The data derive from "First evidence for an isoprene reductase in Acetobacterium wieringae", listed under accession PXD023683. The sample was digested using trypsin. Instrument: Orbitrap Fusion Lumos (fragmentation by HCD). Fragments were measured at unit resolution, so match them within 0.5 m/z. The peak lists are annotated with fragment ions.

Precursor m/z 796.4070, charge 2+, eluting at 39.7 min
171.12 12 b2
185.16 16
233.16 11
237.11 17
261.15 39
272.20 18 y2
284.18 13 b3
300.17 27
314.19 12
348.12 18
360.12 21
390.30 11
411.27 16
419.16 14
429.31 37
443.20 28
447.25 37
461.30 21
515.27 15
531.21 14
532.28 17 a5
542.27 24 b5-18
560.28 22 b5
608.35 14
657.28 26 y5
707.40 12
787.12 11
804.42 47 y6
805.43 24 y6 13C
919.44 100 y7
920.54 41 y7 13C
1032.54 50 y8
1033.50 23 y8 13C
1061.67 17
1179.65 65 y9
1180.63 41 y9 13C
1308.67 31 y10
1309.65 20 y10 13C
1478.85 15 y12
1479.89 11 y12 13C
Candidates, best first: {"IGLEFIDFQEQPR": "firm"}
Modifications: none | Theoretical neutral mass: 1590.8042 Da | Precursor error: -3.0 ppm | Explained intensity: 60% | Precursor neutral mass: 1590.799 Da | Order not fixed by the main ion series: Q9-Q11, P12-R13